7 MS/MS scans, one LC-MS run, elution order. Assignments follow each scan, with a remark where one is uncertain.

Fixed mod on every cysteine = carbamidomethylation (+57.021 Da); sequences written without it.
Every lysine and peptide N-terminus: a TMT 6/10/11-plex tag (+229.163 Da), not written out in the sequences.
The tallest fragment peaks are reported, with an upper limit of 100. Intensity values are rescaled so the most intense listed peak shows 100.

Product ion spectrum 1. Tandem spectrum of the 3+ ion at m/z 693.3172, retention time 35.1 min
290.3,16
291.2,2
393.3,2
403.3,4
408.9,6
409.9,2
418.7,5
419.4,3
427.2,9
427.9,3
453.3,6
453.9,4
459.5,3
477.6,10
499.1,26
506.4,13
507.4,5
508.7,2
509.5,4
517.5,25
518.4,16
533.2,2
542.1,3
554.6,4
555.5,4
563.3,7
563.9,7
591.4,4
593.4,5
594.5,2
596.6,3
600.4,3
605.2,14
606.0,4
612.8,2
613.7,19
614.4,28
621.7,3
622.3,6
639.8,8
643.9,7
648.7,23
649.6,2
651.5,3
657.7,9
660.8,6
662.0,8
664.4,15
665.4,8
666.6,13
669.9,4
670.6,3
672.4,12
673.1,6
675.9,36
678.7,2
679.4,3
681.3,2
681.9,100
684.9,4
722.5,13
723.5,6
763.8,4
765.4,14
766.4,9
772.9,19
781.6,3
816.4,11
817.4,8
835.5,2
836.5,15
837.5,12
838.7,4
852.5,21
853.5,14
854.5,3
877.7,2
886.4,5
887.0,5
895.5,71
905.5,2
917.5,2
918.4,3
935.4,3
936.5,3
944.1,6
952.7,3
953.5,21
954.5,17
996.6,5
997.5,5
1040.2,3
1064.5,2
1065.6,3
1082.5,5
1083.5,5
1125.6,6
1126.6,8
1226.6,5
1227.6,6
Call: YISENCETSTM(ox)NIDR (almost certain, 99%)
Bonds covered: 12 of 14
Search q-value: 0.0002
Order not fixed by the main ion series: M11-N12, D14-R15
Fragment assignments: 290.3 is y2; 393.3 is b1; 403.3 is y3; 427.2 is y7 2+; 477.6 is y8 2+; 506.4 is b2; 507.4 is b2 13C; 593.4 is b3; 594.5 is b3 13C; 657.7 is b9 2+; 664.4 is y5; 665.4 is y5 13C; 722.5 is b4; 723.5 is b4 13C; 765.4 is y6; 766.4 is y6 13C; 836.5 is b5; 852.5 is y7; 853.5 is y7 13C; 953.5 is y8; 996.6 is b6; 1082.5 is y9; 1125.6 is b7; 1226.6 is b8

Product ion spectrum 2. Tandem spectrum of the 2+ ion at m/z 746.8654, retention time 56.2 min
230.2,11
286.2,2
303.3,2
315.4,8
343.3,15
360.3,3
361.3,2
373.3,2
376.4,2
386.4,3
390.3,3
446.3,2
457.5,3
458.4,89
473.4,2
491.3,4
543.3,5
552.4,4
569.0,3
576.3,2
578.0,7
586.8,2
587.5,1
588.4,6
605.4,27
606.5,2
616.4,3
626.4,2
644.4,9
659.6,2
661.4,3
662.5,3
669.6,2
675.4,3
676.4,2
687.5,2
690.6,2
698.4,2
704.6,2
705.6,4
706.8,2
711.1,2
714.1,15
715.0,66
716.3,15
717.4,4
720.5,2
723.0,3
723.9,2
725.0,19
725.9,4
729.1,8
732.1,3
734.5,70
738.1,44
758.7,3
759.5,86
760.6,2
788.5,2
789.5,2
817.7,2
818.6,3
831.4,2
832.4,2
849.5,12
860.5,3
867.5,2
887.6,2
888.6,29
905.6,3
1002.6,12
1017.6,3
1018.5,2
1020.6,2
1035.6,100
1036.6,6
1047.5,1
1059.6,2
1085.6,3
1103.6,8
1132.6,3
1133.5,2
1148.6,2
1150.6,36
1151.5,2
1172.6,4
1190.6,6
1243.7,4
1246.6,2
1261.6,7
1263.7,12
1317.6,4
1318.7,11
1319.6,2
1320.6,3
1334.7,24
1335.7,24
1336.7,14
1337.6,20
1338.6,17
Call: LDWDENTSAGR (almost certain, 99%)
Bonds covered: 10 of 10
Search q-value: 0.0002
Order not fixed by the main ion series: none
Fragment assignments: 315.4 is a1; 343.3 is b1; 390.3 is y4; 458.4 is b2; 473.4 is y5-H2O; 491.3 is y5; 588.4 is y6-NH3; 605.4 is y6; 606.5 is y6 13C; 616.4 is a3; 644.4 is b3; 734.5 is y7; 738.1 is prec-H2O 2+; 759.5 is b4; 760.6 is b4 13C; 831.4 is y8-H2O; 849.5 is y8; 860.5 is a5; 888.6 is b5; 1002.6 is b6; 1017.6 is y9-H2O; 1035.6 is y9; 1036.6 is y9 13C; 1085.6 is b7-H2O; 1103.6 is b7; 1132.6 is y10-H2O; 1150.6 is y10; 1151.5 is y10 13C; 1172.6 is b8-H2O; 1190.6 is b8; 1243.7 is b9-H2O; 1261.6 is b9; 1318.7 is b10; 1319.6 is b10 13C

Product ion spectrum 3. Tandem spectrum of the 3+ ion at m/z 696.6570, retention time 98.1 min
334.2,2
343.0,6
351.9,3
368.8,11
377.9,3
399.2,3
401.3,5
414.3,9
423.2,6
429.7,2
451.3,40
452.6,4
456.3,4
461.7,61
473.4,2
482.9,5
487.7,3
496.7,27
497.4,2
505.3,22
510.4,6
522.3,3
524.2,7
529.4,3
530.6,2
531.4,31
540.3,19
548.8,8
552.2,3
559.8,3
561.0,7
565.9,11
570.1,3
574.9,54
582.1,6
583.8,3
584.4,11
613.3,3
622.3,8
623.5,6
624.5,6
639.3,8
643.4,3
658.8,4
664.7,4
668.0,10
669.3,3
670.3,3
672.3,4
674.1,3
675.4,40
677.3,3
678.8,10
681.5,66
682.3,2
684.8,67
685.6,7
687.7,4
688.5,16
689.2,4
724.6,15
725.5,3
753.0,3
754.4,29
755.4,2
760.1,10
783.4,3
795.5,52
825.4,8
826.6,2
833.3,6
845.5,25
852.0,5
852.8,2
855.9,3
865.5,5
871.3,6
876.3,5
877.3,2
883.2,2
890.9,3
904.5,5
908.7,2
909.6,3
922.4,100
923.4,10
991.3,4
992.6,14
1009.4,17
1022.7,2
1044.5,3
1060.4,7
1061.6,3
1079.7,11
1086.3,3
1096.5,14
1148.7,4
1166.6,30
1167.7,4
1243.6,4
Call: LLQTCFSSPADDSM(ox)DR (almost certain, 99%)
Bonds covered: 10 of 15
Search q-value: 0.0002
Order not fixed by the main ion series: L1-L2, T4-C5, S13-R16
Fragment assignments: 456.3 is b2; 461.7 is y8 2+; 505.3 is y9 2+; 524.2 is y4; 548.8 is y10 2+; 574.9 is b8-H2O 2+; 584.4 is b3; 639.3 is y5; 668.0 is b10 2+; 754.4 is y6; 755.4 is y6 13C; 825.4 is y7; 845.5 is b5; 922.4 is y8; 923.4 is y8 13C; 992.6 is b6; 1009.4 is y9; 1061.6 is b7-H2O; 1079.7 is b7; 1096.5 is y10; 1148.7 is b8-H2O; 1166.6 is b8; 1167.7 is b8 13C; 1243.6 is y11

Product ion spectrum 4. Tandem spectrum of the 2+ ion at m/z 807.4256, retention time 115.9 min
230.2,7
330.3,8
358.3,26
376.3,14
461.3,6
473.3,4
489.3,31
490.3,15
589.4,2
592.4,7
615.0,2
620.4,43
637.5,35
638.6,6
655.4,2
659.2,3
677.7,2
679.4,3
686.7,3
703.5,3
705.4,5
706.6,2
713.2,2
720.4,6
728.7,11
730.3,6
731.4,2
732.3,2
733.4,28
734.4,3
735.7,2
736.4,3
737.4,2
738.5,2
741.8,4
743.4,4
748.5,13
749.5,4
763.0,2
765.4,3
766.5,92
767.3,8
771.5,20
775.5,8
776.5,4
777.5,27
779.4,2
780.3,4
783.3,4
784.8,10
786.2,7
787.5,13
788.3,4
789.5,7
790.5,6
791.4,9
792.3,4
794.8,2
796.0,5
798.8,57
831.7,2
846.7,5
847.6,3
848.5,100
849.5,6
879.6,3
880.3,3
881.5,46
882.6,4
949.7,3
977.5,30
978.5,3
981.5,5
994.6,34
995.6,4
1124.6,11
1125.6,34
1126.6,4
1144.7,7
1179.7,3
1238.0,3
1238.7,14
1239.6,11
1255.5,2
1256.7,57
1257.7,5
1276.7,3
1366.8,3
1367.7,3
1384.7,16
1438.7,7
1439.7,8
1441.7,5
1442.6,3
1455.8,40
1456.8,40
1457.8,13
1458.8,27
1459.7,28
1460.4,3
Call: QMMIDEFNK (almost certain, 99%)
Bonds covered: 8 of 8
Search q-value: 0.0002
Order not fixed by the main ion series: none
Fragment assignments: 330.3 is a1; 358.3 is b1; 376.3 is y1; 461.3 is a2; 473.3 is y2-NH3; 489.3 is b2; 490.3 is y2; 592.4 is a3; 620.4 is b3; 637.5 is y3; 638.6 is y3 13C; 705.4 is a4; 733.4 is b4; 734.4 is b4 13C; 748.5 is y4-H2O; 766.5 is y4; 767.3 is y4 13C; 798.8 is prec-H2O 2+; 848.5 is b5; 849.5 is b5 13C; 881.5 is y5; 882.6 is y5 13C; 977.5 is b6; 978.5 is b6 13C; 994.6 is y6; 995.6 is y6 13C; 1124.6 is b7; 1125.6 is y7; 1126.6 is y7 13C; 1238.7 is b8 or y8-H2O; 1256.7 is y8; 1257.7 is y8 13C

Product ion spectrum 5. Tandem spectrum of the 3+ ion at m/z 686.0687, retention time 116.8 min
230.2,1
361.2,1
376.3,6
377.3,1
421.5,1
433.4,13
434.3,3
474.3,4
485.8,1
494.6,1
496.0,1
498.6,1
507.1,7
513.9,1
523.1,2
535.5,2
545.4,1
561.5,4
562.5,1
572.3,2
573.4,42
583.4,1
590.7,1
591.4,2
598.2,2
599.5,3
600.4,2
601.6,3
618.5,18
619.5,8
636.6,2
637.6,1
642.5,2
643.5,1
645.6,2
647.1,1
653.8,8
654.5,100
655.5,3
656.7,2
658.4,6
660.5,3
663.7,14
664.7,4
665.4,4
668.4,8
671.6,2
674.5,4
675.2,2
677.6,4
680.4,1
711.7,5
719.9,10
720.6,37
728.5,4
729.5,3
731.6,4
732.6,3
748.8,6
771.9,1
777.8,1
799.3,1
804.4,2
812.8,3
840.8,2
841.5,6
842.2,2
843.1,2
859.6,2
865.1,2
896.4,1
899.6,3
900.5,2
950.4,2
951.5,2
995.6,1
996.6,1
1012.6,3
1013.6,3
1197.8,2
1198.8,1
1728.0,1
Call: AVQSIGNLGQQLGQGK (almost certain, 99%)
Bonds covered: 9 of 15
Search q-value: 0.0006
Order not fixed by the main ion series: A1-I5, G6-N7, G9-Q10
Fragment assignments: 376.3 is y1; 377.3 is y1 13C; 433.4 is y2; 434.3 is y2 13C; 507.1 is b8 2+; 523.1 is y8 2+; 561.5 is y3; 562.5 is y3 13C; 599.5 is b10 2+; 618.5 is y4; 619.5 is y4 13C; 654.5 is b11-H2O 2+; 663.7 is b11 2+; 719.9 is b12 2+; 728.5 is b5; 731.6 is y5; 732.6 is y5 13C; 899.6 is b7; 900.5 is b7 13C; 1012.6 is b8; 1197.8 is b10; 1198.8 is b10 13C

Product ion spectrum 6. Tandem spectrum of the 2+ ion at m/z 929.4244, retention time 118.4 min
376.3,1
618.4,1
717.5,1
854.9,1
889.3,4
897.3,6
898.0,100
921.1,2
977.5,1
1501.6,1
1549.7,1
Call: QMEVMEM(ox)EVMEAR (about even, 45%); or QMEVMEMEVM(ox)EAR (less likely, 35%); or QMEVM(ox)EMEVMEAR (less likely, 10%)
These differ only in where the modification sits.
Fragment assignments for the first candidate: 618.4 is b3; 977.5 is b6

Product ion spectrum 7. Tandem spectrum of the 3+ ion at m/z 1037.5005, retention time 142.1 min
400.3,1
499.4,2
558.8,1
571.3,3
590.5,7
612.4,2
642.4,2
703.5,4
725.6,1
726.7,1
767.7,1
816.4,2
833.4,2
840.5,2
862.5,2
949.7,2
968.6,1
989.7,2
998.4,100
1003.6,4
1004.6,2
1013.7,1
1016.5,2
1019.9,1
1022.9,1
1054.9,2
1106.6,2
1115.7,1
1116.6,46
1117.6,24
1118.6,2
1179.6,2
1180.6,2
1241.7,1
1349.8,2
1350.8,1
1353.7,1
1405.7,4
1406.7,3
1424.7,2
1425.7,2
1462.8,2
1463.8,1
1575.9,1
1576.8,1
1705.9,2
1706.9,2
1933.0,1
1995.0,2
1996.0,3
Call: GGM(ox)DYAYIPPPGLQPEPGYGYAPNQGR (highly likely, 90%)
Bonds covered: 7 of 26
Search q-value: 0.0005
Order not fixed by the main ion series: G1-A6, P9-Q14, P15-E16, P17-Y19, G20-A22, P23-R27
Fragment assignments: 571.3 is y5; 590.5 is y11 2+; 703.5 is y13 2+; 840.5 is b6; 862.5 is y8; 998.4 is y19 2+; 1003.6 is b7; 1004.6 is b7 13C; 1054.9 is y20 2+; 1116.6 is b8; 1117.6 is b8 13C; 1179.6 is y11; 1180.6 is y11 13C; 1405.7 is y13; 1406.7 is y13 13C; 1705.9 is b14; 1706.9 is b14 13C; 1995.0 is y19

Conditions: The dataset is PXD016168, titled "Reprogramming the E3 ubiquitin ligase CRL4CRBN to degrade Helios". The specimen is from Homo sapiens. The sample: run type: fraction series; strain: Jurkat; material: cells; health: T-cell acute lymphoblastic leukemia cell line; time: 4 hours; tmt channels: vehicle (DMSO) x3, ALV1 1 µM, ALV2 1 µM; fraction: 22. Proteolytic enzyme: trypsin. The peptide ions were fragmented by CID; the mass spectrometer was Orbitrap Fusion Lumos. Low-resolution MS/MS; allow 0.5 m/z on fragment masses.